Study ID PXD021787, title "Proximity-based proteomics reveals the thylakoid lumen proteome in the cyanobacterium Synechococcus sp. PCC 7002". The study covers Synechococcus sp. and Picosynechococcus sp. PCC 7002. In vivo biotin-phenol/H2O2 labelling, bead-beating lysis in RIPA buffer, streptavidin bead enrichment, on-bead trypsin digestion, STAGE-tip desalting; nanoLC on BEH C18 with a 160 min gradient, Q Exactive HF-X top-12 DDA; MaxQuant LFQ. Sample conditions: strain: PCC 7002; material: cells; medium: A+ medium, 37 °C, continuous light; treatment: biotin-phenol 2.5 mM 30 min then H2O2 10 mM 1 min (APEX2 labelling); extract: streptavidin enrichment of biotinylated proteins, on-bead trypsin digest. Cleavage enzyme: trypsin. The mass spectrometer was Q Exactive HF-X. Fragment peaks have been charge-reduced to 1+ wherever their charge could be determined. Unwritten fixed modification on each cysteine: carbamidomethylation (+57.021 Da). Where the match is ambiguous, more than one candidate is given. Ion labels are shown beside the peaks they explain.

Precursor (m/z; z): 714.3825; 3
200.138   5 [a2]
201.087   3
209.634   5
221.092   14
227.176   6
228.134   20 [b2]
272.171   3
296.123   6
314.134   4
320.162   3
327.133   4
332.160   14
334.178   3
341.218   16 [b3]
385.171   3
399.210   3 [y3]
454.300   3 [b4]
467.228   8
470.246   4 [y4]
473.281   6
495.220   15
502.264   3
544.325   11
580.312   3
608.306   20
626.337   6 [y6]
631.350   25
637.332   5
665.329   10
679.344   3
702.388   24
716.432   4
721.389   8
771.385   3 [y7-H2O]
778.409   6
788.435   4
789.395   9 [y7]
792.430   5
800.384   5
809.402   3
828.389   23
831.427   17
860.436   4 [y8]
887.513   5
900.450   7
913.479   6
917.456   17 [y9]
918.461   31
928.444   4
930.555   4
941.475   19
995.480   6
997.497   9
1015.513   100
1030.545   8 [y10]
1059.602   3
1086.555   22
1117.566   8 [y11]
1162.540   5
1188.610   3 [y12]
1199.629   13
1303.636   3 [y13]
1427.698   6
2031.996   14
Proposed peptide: INLLLAEADASLGAYGVASHR (0.99)
Chemical formula: C94H153N27O30
Precursor mass error: -0.9 ppm
Bond coverage: 13 of 20
Neutral mass: 2140.126 Da